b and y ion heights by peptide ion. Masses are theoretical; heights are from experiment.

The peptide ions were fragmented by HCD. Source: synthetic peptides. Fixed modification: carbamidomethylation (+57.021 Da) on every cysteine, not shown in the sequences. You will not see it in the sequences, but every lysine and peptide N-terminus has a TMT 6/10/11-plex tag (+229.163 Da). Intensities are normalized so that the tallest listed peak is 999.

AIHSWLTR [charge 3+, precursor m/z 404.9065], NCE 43
175.119 228 y1
276.167 98 y2
301.207 999 b1
319.695 22 b4^2+
389.251 152 y3
414.291 565 b2
551.350 33 b3
575.330 76 y4
638.382 11 b4
662.362 98 y5

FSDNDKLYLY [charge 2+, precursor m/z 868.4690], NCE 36
182.081 10 y1
295.165 30 y2
377.239 270 b1
464.271 110 b2
579.298 599 b3
583.316 589 b6^2+
639.858 779 b7^2+
693.341 120 b4
721.390 999 b8^2+
777.932 370 b9^2+
808.367 989 b5
928.570 350 y5
1043.597 40 y6
1157.640 160 y7
1165.625 60 b6
1272.667 40 y8
1278.709 60 b7
1359.699 100 y9
1441.773 20 b8

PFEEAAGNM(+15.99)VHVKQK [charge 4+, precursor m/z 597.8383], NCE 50
327.223 40 b1
366.578 30 y5^3+
376.276 480 y1
431.300 300 y3^2+
474.291 430 b2
480.834 310 y4^2+
504.334 270 y2
549.363 210 y5^2+
598.898 40 y6^2+
603.334 759 b3
732.377 999 b4
803.414 440 b5
861.592 100 y3
874.451 160 b6
931.472 210 b7
960.661 50 y4
1045.515 140 b8
1097.719 30 y5

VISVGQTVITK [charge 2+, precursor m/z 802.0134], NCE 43
329.239 999 b1
376.276 430 y1
442.323 490 b2
477.323 509 y2
529.355 659 b3
590.407 320 y3
628.423 190 b4
685.445 130 b5
689.476 120 y4
790.524 120 y5
813.503 160 b6
914.551 120 b7
918.582 30 y6
975.604 120 y7
1013.619 70 b8
1074.672 40 y8
1126.703 40 b9
1161.704 60 y9
1227.751 10 b10
1274.788 40 y10

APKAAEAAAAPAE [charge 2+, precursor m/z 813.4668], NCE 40
148.060 40 y1
219.098 190 y2
301.207 200 b1
316.150 549 y3
387.187 70 y4
513.821 460 b6^2+
549.340 679 b7^2+
584.858 999 b8^2+
620.377 619 b9^2+
655.895 150 b10^2+
755.518 30 b3
826.555 30 b4
897.592 20 b5
1026.635 50 b6
1097.672 60 b7
1168.709 70 b8
1239.746 50 b9
1310.783 10 b10

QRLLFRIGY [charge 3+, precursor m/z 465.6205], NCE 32
120.081 269 Imm-F
182.081 333 y1
239.103 282 y2
257.669 410 b2^2+
314.211 64 b3^2+
358.229 205 b1
370.753 179 b4^2+
444.287 154 b5^2+
508.288 154 y4
514.330 768 b2
519.316 26 y8^2+
522.337 51 b6^2+
607.390 38 b8^2+
655.356 999 y5
768.440 653 y6
881.524 448 y7
887.566 38 b5

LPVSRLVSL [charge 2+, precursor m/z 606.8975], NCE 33
132.102 20 y1
219.134 110 y2
318.202 10 y3
343.254 999 b1
391.758 150 b5^2+
435.774 20 y8^2+
440.307 20 b2
448.300 40 b6^2+
497.834 140 b7^2+
539.375 80 b3
541.350 130 b8^2+
587.388 10 y5
626.407 30 b4
674.420 20 y6
773.488 20 y7
870.541 959 y8
994.661 10 b7

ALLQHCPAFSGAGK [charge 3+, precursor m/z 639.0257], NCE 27
301.207 20 b1
376.276 60 y1
396.750 370 b5^2+
398.232 20 y6^2+
414.291 50 b2
433.297 230 y2
476.765 999 b6^2+
482.277 360 y8^2+
504.334 110 y3
525.292 60 b7^2+
527.375 90 b3
560.810 370 b8^2+
562.292 130 y9^2+
630.821 40 y10^2+
634.345 180 b9^2+
648.388 519 y5
655.434 360 b4
677.861 50 b10^2+
706.371 20 b11^2+
741.890 30 b12^2+
792.493 160 b5
795.456 200 y6
866.493 60 y7
952.524 100 b6
963.546 390 y8
1123.577 20 y9

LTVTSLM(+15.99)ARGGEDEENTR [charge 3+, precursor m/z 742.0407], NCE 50
175.119 999 y1
276.167 220 y2
343.254 729 b1
390.210 360 y3
444.302 919 b2
519.252 260 y4
543.370 470 b3
581.758 30 y10^2+
644.418 410 b4
648.295 549 y5
731.450 320 b5
763.322 190 y6
844.534 70 b6
892.364 60 y7
949.386 90 y8
1006.407 280 y9

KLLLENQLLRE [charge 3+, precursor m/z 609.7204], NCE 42
148.060 40 y1
294.218 709 b1^2+
304.162 120 y2
350.760 839 b2^2+
407.302 999 b3^2+
417.246 100 y3
463.844 480 b4^2+
528.365 549 b5^2+
530.330 100 y4
585.387 460 b6^2+
587.428 120 b1
649.416 360 b7^2+
658.388 60 y5
700.512 50 b2
705.958 50 b8^2+
762.500 40 b9^2+
772.431 240 y6
813.596 50 b3
901.474 140 y7
926.680 20 b4
1014.558 170 y8
1055.723 30 b5
1127.642 100 y9
1169.766 30 b6
1240.726 120 y10

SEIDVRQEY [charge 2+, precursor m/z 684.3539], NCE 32
182.081 30 y1
317.202 40 b1
439.182 10 y3
446.245 100 b2
465.266 80 b6^2+
529.296 20 b7^2+
559.329 60 b3
593.817 80 b8^2+
595.283 20 y4
674.356 999 b4
694.352 879 y5
773.424 80 b5
809.379 30 y6
922.463 30 y7
929.525 10 b6
1051.505 30 y8

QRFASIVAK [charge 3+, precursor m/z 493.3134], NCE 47
120.081 430 Imm-F
257.669 320 b2^2+
330.236 130 y4^2+
331.203 40 b3^2+
358.229 270 b1
366.721 50 b4^2+
376.276 829 y1
410.237 360 b5^2+
447.313 999 y2
466.779 180 b6^2+
514.330 70 b2
516.314 70 b7^2+
546.381 500 y3
659.465 100 y4
661.398 100 b3
732.435 40 b4
746.497 50 y5
819.467 190 b5
932.552 100 b6
1031.620 30 b7

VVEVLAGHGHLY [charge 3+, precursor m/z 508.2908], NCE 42
182.081 40 y1
295.165 20 y2
329.239 200 b1
428.307 260 b2
432.224 110 y3
489.246 40 y4
517.813 20 b8^2+
546.324 40 b9^2+
557.350 999 b3
626.305 20 y5
656.418 410 b4
683.326 30 y6
754.363 40 y7
769.502 110 b5
840.539 50 b6
867.447 10 y8
897.561 100 b7
1091.641 20 b9

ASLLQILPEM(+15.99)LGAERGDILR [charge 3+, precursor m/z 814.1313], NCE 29
175.119 689 y1
288.203 80 y2
301.207 210 b1
365.222 250 y6^2+
388.239 150 b2
401.287 999 y3
501.323 310 b3
573.336 90 y5
614.407 370 b4
623.832 210 y11^2+
736.880 100 y13^2+
742.466 769 b5
849.964 100 y15^2+
855.550 589 b6
913.993 110 y16^2+
968.634 659 b7
970.535 160 y17^2+
1020.553 619 b17^2+
1070.593 170 y19^2+
1077.095 90 b18^2+
1133.638 170 b19^2+
1194.729 110 b9